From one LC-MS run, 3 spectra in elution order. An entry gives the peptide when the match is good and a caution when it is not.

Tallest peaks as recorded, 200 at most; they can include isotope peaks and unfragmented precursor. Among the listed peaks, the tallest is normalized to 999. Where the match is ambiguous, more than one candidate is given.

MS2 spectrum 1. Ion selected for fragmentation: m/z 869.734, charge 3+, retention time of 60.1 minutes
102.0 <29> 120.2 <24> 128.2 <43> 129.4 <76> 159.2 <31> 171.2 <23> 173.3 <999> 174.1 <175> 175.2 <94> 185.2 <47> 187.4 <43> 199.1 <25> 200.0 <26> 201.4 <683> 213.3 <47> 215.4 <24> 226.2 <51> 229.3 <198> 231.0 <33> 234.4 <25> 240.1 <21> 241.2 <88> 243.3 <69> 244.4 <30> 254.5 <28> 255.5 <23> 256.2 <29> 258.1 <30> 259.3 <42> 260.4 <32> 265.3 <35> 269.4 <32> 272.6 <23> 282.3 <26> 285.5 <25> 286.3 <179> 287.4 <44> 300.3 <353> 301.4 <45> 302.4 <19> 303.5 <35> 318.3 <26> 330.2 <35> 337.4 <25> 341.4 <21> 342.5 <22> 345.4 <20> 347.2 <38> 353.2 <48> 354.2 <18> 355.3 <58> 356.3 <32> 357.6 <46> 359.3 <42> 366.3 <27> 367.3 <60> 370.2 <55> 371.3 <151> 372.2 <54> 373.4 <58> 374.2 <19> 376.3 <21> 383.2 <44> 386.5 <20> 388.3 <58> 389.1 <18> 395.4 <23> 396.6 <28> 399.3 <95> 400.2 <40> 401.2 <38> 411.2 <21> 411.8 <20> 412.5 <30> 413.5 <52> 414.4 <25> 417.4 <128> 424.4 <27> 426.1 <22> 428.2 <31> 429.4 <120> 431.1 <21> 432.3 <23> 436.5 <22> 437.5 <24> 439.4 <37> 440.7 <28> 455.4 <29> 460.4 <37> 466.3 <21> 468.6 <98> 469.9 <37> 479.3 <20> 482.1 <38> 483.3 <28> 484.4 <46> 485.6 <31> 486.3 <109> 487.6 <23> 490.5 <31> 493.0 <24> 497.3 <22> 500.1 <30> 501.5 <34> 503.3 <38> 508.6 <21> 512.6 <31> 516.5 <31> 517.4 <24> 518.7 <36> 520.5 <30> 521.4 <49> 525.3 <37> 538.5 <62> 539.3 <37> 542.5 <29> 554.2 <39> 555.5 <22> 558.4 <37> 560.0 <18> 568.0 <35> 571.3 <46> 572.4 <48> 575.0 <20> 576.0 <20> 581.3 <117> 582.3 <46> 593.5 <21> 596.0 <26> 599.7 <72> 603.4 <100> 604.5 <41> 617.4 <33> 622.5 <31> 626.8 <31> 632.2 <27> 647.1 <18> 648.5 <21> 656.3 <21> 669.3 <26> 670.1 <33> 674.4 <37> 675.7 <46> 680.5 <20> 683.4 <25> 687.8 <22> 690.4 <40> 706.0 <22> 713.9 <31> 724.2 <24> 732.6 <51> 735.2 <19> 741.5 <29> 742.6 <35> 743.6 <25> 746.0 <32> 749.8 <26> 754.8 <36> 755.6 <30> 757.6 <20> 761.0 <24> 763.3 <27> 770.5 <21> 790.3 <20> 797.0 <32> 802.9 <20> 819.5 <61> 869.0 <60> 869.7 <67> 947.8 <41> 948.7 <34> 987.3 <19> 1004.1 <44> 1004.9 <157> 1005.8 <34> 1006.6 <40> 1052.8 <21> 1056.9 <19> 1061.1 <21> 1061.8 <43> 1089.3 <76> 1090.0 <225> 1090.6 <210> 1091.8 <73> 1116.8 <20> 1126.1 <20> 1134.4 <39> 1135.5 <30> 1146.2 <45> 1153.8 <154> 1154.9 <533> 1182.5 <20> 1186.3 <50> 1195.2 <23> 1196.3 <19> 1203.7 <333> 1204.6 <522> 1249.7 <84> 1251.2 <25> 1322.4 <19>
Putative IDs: no reliable match

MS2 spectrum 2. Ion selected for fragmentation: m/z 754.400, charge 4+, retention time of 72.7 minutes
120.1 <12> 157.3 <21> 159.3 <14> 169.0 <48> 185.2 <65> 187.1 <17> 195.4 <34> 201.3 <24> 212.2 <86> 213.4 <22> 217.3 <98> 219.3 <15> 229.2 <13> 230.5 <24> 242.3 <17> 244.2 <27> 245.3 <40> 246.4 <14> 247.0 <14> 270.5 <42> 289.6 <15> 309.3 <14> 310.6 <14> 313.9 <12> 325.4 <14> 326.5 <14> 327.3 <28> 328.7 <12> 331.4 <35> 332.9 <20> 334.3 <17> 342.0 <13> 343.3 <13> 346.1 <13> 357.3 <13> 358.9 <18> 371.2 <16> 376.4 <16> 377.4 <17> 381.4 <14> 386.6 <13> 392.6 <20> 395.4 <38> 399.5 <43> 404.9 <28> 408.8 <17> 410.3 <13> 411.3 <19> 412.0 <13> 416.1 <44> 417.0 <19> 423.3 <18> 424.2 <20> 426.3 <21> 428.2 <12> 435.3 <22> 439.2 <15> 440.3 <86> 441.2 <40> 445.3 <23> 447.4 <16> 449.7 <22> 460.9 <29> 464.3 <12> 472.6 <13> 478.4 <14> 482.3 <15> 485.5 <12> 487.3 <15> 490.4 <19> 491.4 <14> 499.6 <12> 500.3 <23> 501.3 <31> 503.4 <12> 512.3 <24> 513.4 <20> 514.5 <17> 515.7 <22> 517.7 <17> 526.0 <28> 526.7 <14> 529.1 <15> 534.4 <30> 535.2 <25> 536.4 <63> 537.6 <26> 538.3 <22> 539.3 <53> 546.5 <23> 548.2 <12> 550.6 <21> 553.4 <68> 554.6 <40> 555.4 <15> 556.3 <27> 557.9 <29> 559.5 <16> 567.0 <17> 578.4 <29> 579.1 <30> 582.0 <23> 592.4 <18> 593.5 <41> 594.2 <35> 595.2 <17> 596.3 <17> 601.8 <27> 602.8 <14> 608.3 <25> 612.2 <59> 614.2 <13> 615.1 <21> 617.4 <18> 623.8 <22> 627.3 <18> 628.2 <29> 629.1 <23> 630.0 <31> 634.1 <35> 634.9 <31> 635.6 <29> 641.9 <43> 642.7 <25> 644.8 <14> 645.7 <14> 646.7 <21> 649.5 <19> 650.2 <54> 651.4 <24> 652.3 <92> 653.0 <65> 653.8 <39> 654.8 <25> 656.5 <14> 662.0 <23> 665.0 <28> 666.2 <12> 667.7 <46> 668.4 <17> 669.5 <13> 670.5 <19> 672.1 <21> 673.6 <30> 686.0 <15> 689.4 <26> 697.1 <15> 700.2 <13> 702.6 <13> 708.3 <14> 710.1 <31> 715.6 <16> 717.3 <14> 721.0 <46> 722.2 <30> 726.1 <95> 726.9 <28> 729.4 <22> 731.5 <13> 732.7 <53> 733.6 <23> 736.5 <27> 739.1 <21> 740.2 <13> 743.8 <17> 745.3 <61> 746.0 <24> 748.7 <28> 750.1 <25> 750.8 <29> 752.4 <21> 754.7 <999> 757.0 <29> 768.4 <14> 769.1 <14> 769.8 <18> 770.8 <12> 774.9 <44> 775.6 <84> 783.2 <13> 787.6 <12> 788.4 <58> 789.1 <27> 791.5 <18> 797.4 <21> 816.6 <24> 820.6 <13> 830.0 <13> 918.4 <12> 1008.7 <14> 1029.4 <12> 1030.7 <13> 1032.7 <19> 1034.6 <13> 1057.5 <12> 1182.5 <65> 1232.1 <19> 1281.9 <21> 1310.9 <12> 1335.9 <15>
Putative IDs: {"NPDILVGENDLTALSYLHEPAVLHNLR selected as M+1": "80%", "anything else": "20%"}
Interpreted peaks: 212.2 is b2, 440.3 is b4, 539.3 is y4, 553.4 is b5, 593.5 is y10^2, 612.2 is y16^3, 652.3 is b6 or y5, 774.9 is y13^2, 788.4 is y21^3

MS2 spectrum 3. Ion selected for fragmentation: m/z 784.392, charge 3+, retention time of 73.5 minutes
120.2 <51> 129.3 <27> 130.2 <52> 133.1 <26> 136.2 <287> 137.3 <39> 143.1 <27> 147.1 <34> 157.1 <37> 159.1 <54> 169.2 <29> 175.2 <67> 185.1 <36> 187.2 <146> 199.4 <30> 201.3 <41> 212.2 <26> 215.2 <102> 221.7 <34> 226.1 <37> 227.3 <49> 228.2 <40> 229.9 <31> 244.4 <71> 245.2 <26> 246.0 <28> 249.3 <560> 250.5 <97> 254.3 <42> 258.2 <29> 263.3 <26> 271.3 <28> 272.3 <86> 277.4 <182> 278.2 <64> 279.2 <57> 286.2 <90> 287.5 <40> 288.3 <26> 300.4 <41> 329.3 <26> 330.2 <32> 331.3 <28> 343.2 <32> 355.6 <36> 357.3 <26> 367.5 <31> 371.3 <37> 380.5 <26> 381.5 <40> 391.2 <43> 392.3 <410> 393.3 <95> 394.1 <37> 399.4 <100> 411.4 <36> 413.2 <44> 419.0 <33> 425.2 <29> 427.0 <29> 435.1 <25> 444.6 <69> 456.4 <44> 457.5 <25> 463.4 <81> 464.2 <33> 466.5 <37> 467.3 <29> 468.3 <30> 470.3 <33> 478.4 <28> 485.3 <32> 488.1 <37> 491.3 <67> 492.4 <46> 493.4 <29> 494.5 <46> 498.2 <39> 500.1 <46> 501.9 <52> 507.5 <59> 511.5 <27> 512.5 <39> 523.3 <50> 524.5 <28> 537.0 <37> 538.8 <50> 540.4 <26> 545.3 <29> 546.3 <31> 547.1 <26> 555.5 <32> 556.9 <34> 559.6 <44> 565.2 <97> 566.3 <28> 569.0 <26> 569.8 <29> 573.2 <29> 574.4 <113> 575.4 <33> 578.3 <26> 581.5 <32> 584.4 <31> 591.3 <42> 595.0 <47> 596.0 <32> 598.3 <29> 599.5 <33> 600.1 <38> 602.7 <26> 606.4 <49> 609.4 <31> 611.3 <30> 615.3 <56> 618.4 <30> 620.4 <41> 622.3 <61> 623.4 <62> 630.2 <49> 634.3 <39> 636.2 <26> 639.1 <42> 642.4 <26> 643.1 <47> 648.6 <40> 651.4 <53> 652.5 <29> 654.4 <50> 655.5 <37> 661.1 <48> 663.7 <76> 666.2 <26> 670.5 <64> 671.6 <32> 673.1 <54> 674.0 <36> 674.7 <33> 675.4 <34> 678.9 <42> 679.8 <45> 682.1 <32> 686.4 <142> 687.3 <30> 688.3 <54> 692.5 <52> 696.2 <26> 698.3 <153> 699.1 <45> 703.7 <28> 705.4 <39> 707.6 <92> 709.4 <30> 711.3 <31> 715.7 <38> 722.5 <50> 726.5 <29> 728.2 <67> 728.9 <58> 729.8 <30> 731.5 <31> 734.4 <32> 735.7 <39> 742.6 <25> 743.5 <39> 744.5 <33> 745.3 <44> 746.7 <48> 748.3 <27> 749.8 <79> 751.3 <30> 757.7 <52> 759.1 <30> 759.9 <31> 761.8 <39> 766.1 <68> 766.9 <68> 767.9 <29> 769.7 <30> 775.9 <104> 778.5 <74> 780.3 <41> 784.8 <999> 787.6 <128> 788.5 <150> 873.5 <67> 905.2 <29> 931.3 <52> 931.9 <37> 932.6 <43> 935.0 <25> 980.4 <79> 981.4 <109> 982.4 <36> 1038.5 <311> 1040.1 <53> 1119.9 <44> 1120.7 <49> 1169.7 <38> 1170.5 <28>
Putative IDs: {"LYDVDGN[Deamidated]GC[Carbamidomethyl]IDRDELLTIIR": "95%"}
Interpreted peaks: 136.2 is imm Y, 175.2 is y1, 249.3 is a2, 277.4 is b2, 392.3 is b3, 393.3 is b3+i, 491.3 is b4, 606.4 is b5, 615.3 is y5, 622.3 is y10^2, 787.6 is y13^2, 873.5 is y15^2, 931.3 is y16^2, 980.4 is y17^2

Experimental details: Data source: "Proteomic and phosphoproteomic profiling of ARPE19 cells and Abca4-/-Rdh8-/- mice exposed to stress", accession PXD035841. The study's record names Homo sapiens and Mus musculus. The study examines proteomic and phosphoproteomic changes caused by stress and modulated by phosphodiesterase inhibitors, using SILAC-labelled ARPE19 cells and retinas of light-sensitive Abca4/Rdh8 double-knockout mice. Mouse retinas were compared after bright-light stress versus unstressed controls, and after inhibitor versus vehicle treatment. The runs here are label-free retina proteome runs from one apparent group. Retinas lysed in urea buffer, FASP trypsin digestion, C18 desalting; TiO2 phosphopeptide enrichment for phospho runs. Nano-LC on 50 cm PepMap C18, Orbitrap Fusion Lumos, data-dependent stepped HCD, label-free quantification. Experimental condition: genotype: Abca4-/-Rdh8-/- double knockout; material: retina. The peptides come from proteins digested with trypsin. The instrument in this experiment was Orbitrap Fusion Lumos; ions were fragmented by HCD. Expect fragment mass errors of up to 0.5 m/z.